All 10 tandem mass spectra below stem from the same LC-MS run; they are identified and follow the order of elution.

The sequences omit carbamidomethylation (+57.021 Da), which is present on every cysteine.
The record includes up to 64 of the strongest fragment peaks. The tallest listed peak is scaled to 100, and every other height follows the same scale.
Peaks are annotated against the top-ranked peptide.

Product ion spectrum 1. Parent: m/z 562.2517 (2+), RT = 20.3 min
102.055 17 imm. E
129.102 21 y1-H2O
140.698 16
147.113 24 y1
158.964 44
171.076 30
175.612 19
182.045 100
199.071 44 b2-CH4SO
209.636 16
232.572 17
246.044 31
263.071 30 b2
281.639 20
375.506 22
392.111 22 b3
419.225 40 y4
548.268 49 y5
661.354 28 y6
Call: DM[Oxidation]EAIENSAK
Certainty: secure, 99%
Elemental formula: C44H74N12O20S; Intensity explained: 47%; Bond coverage: 6 of 9

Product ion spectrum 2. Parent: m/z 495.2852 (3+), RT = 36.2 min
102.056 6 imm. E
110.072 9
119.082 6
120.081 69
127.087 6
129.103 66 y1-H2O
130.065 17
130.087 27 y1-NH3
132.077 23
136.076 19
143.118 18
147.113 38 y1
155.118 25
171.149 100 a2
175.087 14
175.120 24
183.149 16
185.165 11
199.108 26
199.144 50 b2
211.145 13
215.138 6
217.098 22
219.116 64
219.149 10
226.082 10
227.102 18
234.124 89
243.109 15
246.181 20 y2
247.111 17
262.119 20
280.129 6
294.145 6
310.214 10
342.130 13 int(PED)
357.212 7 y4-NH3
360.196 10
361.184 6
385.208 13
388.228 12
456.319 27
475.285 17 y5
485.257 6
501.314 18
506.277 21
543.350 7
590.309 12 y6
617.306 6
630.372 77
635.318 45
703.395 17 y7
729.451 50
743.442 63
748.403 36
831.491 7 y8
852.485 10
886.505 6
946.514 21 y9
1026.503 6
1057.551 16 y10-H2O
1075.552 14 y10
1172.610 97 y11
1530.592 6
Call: VVLPEDKLDTAGVK
Certainty: secure, 99%
Elemental formula: C66H114N16O22; Intensity explained: 34%; Bond coverage: 10 of 13
Probable co-eluting peptide: M[Oxidation]VLEIVNR (2+), giving y1 175.120, b2 247.111, b3 360.196, y3 388.228, y4 501.314, y6 743.442

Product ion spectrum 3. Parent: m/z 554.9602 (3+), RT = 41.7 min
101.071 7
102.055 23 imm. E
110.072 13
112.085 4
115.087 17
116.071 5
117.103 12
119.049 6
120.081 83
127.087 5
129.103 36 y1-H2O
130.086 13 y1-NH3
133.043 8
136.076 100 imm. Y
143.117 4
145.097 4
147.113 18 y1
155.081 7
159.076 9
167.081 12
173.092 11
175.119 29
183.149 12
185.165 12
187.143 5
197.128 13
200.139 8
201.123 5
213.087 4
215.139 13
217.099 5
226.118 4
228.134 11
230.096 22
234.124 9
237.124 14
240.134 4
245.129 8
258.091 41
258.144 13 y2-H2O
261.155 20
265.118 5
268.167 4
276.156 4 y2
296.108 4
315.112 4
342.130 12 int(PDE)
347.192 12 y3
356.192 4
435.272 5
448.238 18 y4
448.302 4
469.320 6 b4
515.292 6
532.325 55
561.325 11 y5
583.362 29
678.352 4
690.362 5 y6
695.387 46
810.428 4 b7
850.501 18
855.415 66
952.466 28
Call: KLNLPDEYEITAEK
Certainty: secure, 99%
Elemental formula: C74H119N17O26; Intensity explained: 27%; Bond coverage: 8 of 13
Probable co-eluting peptide: ASPCYPFIR (2+), giving b2 159.076, y1 175.119, y3 435.272, y4 532.325, y5 695.387, y6 855.415, y7 952.466

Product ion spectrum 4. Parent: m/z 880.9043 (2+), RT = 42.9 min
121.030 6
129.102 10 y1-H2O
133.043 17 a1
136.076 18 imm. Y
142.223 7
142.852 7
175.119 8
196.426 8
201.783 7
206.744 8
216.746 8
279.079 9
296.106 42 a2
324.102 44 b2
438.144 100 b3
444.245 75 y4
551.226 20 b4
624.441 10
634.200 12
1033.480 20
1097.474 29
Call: CYNLIAGYNTM[Oxidation]PAEK
Certainty: probable, 90%
Elemental formula: C76H117N19O25S2; Intensity explained: 70%; Bond coverage: 4 of 14

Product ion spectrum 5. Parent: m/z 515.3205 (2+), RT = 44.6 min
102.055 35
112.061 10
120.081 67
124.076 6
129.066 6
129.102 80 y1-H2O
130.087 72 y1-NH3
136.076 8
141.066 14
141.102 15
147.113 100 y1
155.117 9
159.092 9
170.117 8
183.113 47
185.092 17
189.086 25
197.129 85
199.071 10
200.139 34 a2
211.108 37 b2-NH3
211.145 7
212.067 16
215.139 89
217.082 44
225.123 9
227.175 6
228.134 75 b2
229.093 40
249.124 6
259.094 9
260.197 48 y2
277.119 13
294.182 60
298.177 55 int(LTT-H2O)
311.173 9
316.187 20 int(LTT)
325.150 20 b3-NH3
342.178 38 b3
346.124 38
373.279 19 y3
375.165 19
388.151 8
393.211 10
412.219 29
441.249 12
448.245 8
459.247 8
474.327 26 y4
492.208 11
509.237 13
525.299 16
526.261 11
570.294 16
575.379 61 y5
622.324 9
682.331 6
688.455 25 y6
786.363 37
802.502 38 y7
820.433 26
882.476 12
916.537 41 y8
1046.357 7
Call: INNLTTLLK
Certainty: secure, 99%
Elemental formula: C46H84N12O14; Intensity explained: 45%; Bond coverage: 8 of 8

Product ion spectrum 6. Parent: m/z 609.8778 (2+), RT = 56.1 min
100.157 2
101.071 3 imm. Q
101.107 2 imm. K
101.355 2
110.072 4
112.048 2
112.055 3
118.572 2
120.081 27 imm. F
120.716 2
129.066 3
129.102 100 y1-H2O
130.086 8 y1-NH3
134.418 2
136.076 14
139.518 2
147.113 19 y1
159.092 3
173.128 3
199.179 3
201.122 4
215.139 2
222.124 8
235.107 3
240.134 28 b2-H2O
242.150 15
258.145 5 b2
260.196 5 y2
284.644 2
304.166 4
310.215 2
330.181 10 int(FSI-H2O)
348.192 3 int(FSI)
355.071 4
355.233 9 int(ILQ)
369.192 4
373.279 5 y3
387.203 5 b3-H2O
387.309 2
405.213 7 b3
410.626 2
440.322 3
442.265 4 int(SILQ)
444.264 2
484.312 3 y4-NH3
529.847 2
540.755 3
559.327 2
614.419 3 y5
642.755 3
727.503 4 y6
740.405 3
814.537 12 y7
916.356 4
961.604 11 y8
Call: EKFSILQILK
Certainty: secure, 99%
Elemental formula: C58H99N13O15; Intensity explained: 70%; Bond coverage: 7 of 9

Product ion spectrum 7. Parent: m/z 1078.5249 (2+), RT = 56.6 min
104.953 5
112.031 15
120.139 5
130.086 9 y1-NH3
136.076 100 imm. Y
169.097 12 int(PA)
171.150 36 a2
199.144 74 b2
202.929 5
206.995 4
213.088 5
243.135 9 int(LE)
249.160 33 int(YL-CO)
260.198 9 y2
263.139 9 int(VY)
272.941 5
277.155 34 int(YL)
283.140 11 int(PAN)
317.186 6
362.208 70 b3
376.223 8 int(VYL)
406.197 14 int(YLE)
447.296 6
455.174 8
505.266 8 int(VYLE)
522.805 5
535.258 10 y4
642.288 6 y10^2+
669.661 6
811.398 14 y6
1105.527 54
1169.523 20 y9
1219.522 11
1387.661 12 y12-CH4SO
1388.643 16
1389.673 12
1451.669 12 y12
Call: VVYLETPANPNM[Oxidation]YLCDIK
Certainty: probable, 90%
Elemental formula: C96H150N22O30S2; Intensity explained: 75%; Bond coverage: 8 of 17

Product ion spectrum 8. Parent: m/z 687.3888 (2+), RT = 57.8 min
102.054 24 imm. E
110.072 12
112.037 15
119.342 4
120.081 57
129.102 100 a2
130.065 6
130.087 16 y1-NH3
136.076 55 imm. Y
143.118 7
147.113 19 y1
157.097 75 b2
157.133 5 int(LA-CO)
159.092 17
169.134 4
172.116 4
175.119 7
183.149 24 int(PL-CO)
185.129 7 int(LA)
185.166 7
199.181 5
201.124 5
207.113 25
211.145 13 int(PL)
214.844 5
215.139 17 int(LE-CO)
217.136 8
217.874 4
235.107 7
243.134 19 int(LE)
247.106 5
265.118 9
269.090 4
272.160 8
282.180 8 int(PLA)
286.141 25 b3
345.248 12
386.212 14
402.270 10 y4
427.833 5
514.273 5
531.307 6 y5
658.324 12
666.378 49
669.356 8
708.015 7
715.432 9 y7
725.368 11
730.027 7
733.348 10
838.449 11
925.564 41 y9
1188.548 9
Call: GVEYPLALEAALK
Certainty: secure, 99%
Elemental formula: C64H104N14O19; Intensity explained: 55%; Bond coverage: 7 of 12

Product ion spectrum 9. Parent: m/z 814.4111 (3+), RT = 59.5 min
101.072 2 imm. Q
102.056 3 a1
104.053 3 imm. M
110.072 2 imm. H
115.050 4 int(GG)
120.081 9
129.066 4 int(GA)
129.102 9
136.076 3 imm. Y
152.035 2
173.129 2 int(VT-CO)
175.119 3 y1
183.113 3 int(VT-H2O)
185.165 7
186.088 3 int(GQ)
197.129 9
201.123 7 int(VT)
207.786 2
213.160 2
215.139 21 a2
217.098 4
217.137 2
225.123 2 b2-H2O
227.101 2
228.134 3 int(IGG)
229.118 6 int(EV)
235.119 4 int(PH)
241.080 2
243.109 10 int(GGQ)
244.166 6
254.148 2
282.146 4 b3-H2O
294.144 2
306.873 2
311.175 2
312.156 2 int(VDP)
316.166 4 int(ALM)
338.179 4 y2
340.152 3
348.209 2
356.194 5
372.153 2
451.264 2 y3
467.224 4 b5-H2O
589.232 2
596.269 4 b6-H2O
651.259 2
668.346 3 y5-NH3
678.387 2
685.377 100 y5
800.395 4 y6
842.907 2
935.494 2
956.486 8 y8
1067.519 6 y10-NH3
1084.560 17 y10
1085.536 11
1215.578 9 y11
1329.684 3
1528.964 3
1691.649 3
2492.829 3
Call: EIGGQEVEVTALMGAGVDPHLYR
Certainty: probable, 90%
Elemental formula: C106H169N29O35S; Intensity explained: 70%; Bond coverage: 8 of 22

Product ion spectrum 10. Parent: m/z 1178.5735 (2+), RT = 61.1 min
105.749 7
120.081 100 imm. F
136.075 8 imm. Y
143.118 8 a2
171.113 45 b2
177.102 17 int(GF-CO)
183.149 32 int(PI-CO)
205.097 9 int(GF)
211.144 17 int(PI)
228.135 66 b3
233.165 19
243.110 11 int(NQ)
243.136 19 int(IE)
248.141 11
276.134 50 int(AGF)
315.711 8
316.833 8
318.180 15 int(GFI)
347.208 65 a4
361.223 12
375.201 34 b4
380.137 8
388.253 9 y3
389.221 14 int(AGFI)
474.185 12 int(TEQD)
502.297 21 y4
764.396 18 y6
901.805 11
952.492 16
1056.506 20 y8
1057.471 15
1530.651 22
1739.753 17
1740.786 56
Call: VAGFIEPITEQDYEFDNQIK
Certainty: probable, 90%
Elemental formula: C107H158N24O36; Intensity explained: 74%; Bond coverage: 7 of 19

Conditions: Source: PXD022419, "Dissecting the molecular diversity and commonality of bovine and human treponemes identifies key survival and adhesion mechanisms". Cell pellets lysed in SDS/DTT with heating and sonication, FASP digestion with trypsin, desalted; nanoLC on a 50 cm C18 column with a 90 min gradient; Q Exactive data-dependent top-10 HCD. The sample: organism: Treponema pedis; material: cell pellet. Proteins were cut into peptides with trypsin. Mass spectrometer used: Q Exactive.